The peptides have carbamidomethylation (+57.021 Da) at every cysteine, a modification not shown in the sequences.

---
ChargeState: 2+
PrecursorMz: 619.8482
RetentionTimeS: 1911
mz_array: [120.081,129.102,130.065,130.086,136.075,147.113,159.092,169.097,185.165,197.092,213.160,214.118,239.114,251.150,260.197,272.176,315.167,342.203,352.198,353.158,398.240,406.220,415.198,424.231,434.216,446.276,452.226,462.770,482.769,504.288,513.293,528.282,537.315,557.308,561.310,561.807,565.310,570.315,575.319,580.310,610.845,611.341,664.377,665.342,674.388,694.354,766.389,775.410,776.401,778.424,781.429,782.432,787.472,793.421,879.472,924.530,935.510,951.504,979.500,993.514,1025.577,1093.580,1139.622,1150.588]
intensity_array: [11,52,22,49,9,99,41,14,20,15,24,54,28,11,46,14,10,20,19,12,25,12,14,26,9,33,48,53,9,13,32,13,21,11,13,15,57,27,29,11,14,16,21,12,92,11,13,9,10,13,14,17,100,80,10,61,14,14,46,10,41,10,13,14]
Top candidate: VNTHIVEWLK
Assignment confidence: almost certain
Other candidates: none
Modified residues: none; Formula: C58H91N15O15; Calculated mass: 1237.6819 Da; Share of listed intensity explained: 84%; Cleavages seen: 9 of 9; Protein's organism: Flavobacterium johnsoniae; Precursor neutral mass: 1237.682 Da; Order not fixed by the main ion series: none
Ions assigned: [(129.10, "y1-H2O"), (130.09, "y1-NH3"), (147.11, "y1"), (159.09, "imm(W)"), (185.17, "internal IV-CO"), (197.09, "b2-NH3"), (213.16, "internal IV"), (214.12, "b2"), (239.11, "internal TH"), (251.15, "internal HI"), (260.20, "y2"), (315.17, "b3"), (342.20, "internal IVE"), (352.20, "internal THI"), (353.16, "internal NTH"), (415.20, "internal VEW"), (424.23, "a4"), (434.22, "b4-H2O"), (446.28, "y3"), (452.23, "b4"), (462.77, "y7^2"), (504.29, "y8-H2O^2"), (513.29, "y8^2"), (528.28, "internal IVEW"), (537.32, "a5"), (557.31, "y4-H2O"), (561.31, "y9-H2O^2"), (561.81, "y9-NH3^2"), (565.31, "b5"), (570.32, "y9^2"), (575.32, "y4"), (610.85, "precursor-H2O^2"), (611.34, "precursor-NH3^2"), (664.38, "b6"), (674.39, "y5"), (775.41, "b7-H2O"), (776.40, "b7-NH3"), (787.47, "y6"), (793.42, "b7"), (924.53, "y7"), (951.50, "a8"), (979.50, "b8"), (1025.58, "y8"), (1139.62, "y9")]

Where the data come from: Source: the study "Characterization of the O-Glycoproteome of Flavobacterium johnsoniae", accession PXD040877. Sample origin: Flavobacterium johnsoniae UW101. Sample conditions: strain: UW101; extract: SDS-PAGE gel bands, trypsin digest. Peptides were produced with trypsin as the protease. Recorded on Orbitrap Fusion Lumos.